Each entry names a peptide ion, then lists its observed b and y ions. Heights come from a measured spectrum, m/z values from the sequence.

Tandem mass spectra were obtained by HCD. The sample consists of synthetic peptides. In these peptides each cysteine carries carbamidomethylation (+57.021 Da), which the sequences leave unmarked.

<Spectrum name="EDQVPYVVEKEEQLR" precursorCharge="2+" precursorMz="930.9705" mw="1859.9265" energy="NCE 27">
<data>
<Peak mz="175.119" intensity="7" ion="y1"/>
<Peak mz="245.077" intensity="1" ion="b2"/>
<Peak mz="288.203" intensity="1" ion="y2"/>
<Peak mz="373.135" intensity="138" ion="b3"/>
<Peak mz="416.262" intensity="7" ion="y3"/>
<Peak mz="472.204" intensity="53" ion="b4"/>
<Peak mz="545.304" intensity="8" ion="y4"/>
<Peak mz="565.314" intensity="4" ion="y9(2+)"/>
<Peak mz="569.257" intensity="6" ion="b5"/>
<Peak mz="646.846" intensity="2" ion="y10(2+)"/>
<Peak mz="674.347" intensity="9" ion="y5"/>
<Peak mz="695.372" intensity="252" ion="y11(2+)"/>
<Peak mz="732.320" intensity="4" ion="b6"/>
<Peak mz="744.906" intensity="25" ion="y12(2+)"/>
<Peak mz="802.442" intensity="19" ion="y6"/>
<Peak mz="808.936" intensity="41" ion="y13(2+)"/>
<Peak mz="831.388" intensity="10" ion="b7"/>
<Peak mz="866.449" intensity="11" ion="y14(2+)"/>
<Peak mz="931.484" intensity="999" ion="y7"/>
<Peak mz="1030.553" intensity="46" ion="y8"/>
<Peak mz="1059.499" intensity="2" ion="b9"/>
<Peak mz="1129.621" intensity="20" ion="y9"/>
<Peak mz="1292.684" intensity="13" ion="y10"/>
<Peak mz="1316.637" intensity="2" ion="b11"/>
<Peak mz="1389.737" intensity="210" ion="y11"/>
<Peak mz="1488.806" intensity="5" ion="y12"/>
</data>
</Spectrum>

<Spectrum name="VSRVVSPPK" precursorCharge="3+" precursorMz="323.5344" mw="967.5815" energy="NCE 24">
<data>
<Peak mz="147.113" intensity="13" ion="y1"/>
<Peak mz="171.113" intensity="19" ion="y3(2+)"/>
<Peak mz="172.108" intensity="3" ion="b3(2+)"/>
<Peak mz="187.108" intensity="9" ion="b2"/>
<Peak mz="214.629" intensity="14" ion="y4(2+)"/>
<Peak mz="221.642" intensity="15" ion="b4(2+)"/>
<Peak mz="244.166" intensity="86" ion="y2"/>
<Peak mz="271.176" intensity="10" ion="b5(2+)"/>
<Peak mz="314.692" intensity="15" ion="b6(2+)"/>
<Peak mz="341.218" intensity="167" ion="y3"/>
<Peak mz="343.209" intensity="28" ion="b3"/>
<Peak mz="363.219" intensity="6" ion="b7(2+)"/>
<Peak mz="391.748" intensity="38" ion="y7(2+)"/>
<Peak mz="428.250" intensity="135" ion="y4"/>
<Peak mz="435.264" intensity="999" ion="y8(2+)"/>
<Peak mz="442.277" intensity="98" ion="b4"/>
<Peak mz="527.319" intensity="9" ion="y5"/>
<Peak mz="541.346" intensity="40" ion="b5"/>
<Peak mz="628.378" intensity="26" ion="b6"/>
</data>
</Spectrum>

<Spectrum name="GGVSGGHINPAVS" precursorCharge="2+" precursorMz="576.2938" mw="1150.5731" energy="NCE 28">
<data>
<Peak mz="106.050" intensity="28" ion="y1"/>
<Peak mz="205.118" intensity="433" ion="y2"/>
<Peak mz="214.119" intensity="50" ion="b3"/>
<Peak mz="276.155" intensity="5" ion="y3"/>
<Peak mz="301.151" intensity="36" ion="b4"/>
<Peak mz="333.172" intensity="3" ion="b8(2+)"/>
<Peak mz="358.172" intensity="4" ion="b5"/>
<Peak mz="373.208" intensity="123" ion="y4"/>
<Peak mz="390.193" intensity="116" ion="b9(2+)"/>
<Peak mz="438.720" intensity="372" ion="b10(2+)"/>
<Peak mz="469.738" intensity="2" ion="y10(2+)"/>
<Peak mz="474.238" intensity="999" ion="b11(2+)"/>
<Peak mz="487.251" intensity="14" ion="y5"/>
<Peak mz="519.272" intensity="2" ion="y11(2+)"/>
<Peak mz="523.773" intensity="253" ion="b12(2+)"/>
<Peak mz="547.783" intensity="34" ion="y12(2+)"/>
<Peak mz="552.253" intensity="23" ion="b7"/>
<Peak mz="665.337" intensity="59" ion="b8"/>
<Peak mz="737.394" intensity="2" ion="y7"/>
<Peak mz="779.379" intensity="348" ion="b9"/>
<Peak mz="794.416" intensity="4" ion="y8"/>
<Peak mz="851.437" intensity="17" ion="y9"/>
<Peak mz="876.432" intensity="11" ion="b10"/>
<Peak mz="938.469" intensity="32" ion="y10"/>
<Peak mz="947.469" intensity="679" ion="b11"/>
<Peak mz="1046.538" intensity="16" ion="b12"/>
</data>
</Spectrum>

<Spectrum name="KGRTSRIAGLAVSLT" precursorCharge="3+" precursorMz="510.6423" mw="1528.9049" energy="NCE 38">
<data>
<Peak mz="120.066" intensity="601" ion="y1"/>
<Peak mz="186.124" intensity="6" ion="b2"/>
<Peak mz="233.150" intensity="97" ion="y2"/>
<Peak mz="342.225" intensity="35" ion="b3"/>
<Peak mz="343.706" intensity="35" ion="b6(2+)"/>
<Peak mz="400.248" intensity="7" ion="b7(2+)"/>
<Peak mz="435.767" intensity="16" ion="b8(2+)"/>
<Peak mz="443.272" intensity="7" ion="b4"/>
<Peak mz="464.278" intensity="61" ion="b9(2+)"/>
<Peak mz="490.287" intensity="16" ion="y5"/>
<Peak mz="520.820" intensity="260" ion="b10(2+)"/>
<Peak mz="530.305" intensity="4" ion="b5"/>
<Peak mz="556.338" intensity="999" ion="b11(2+)"/>
<Peak mz="605.873" intensity="515" ion="b12(2+)"/>
<Peak mz="649.389" intensity="698" ion="b13(2+)"/>
<Peak mz="686.406" intensity="6" ion="b6"/>
<Peak mz="705.931" intensity="90" ion="b14(2+)"/>
<Peak mz="870.527" intensity="5" ion="b8"/>
<Peak mz="1111.669" intensity="13" ion="b11"/>
</data>
</Spectrum>

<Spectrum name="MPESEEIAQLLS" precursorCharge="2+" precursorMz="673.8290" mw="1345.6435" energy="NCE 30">
<data>
<Peak mz="106.050" intensity="26" ion="y1"/>
<Peak mz="219.134" intensity="295" ion="y2"/>
<Peak mz="332.218" intensity="29" ion="y3"/>
<Peak mz="358.143" intensity="27" ion="b3"/>
<Peak mz="574.218" intensity="53" ion="b5"/>
<Peak mz="703.260" intensity="287" ion="b6"/>
<Peak mz="816.344" intensity="618" ion="b7"/>
<Peak mz="887.382" intensity="387" ion="b8"/>
<Peak mz="1015.440" intensity="999" ion="b9"/>
<Peak mz="1128.524" intensity="247" ion="b10"/>
</data>
</Spectrum>

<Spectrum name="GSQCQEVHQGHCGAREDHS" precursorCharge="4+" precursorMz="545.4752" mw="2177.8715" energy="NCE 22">
<data>
<Peak mz="145.061" intensity="124" ion="b2"/>
<Peak mz="273.119" intensity="22" ion="b3"/>
<Peak mz="433.150" intensity="20" ion="b4"/>
<Peak mz="464.194" intensity="43" ion="y12(3+)"/>
<Peak mz="497.216" intensity="70" ion="y13(3+)"/>
<Peak mz="540.231" intensity="115" ion="y14(3+)"/>
<Peak mz="582.917" intensity="214" ion="y15(3+)"/>
<Peak mz="636.260" intensity="999" ion="y16(3+)"/>
<Peak mz="678.947" intensity="390" ion="y17(3+)"/>
<Peak mz="690.251" intensity="20" ion="b6"/>
<Peak mz="691.950" intensity="26" ion="b18(3+)"/>
</data>
</Spectrum>

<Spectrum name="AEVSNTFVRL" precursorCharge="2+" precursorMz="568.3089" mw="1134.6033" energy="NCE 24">
<data>
<Peak mz="132.102" intensity="30" ion="y1"/>
<Peak mz="201.087" intensity="864" ion="b2"/>
<Peak mz="288.203" intensity="201" ion="y2"/>
<Peak mz="300.155" intensity="262" ion="b3"/>
<Peak mz="375.219" intensity="14" ion="y6(2+)"/>
<Peak mz="387.187" intensity="92" ion="b4"/>
<Peak mz="387.271" intensity="101" ion="y3"/>
<Peak mz="418.735" intensity="13" ion="y7(2+)"/>
<Peak mz="468.269" intensity="277" ion="y8(2+)"/>
<Peak mz="501.230" intensity="24" ion="b5"/>
<Peak mz="502.762" intensity="90" ion="b9(2+)"/>
<Peak mz="532.790" intensity="24" ion="y9(2+)"/>
<Peak mz="534.340" intensity="226" ion="y4"/>
<Peak mz="602.278" intensity="48" ion="b6"/>
<Peak mz="635.388" intensity="201" ion="y5"/>
<Peak mz="749.430" intensity="304" ion="y6"/>
<Peak mz="836.462" intensity="999" ion="y7"/>
<Peak mz="848.415" intensity="26" ion="b8"/>
<Peak mz="935.531" intensity="590" ion="y8"/>
<Peak mz="1004.516" intensity="11" ion="b9"/>
<Peak mz="1064.573" intensity="8" ion="y9"/>
</data>
</Spectrum>

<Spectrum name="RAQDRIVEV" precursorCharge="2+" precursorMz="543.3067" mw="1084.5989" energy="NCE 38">
<data>
<Peak mz="118.086" intensity="330" ion="y1"/>
<Peak mz="228.146" intensity="172" ion="b2"/>
<Peak mz="247.129" intensity="214" ion="y2"/>
<Peak mz="314.170" intensity="999" ion="b5(2+)"/>
<Peak mz="356.204" intensity="304" ion="b3"/>
<Peak mz="370.712" intensity="201" ion="b6(2+)"/>
<Peak mz="420.246" intensity="301" ion="b7(2+)"/>
<Peak mz="471.231" intensity="840" ion="b4"/>
<Peak mz="484.767" intensity="609" ion="b8(2+)"/>
<Peak mz="615.382" intensity="654" ion="y5"/>
<Peak mz="858.468" intensity="305" ion="y7"/>
<Peak mz="929.505" intensity="662" ion="y8"/>
</data>
</Spectrum>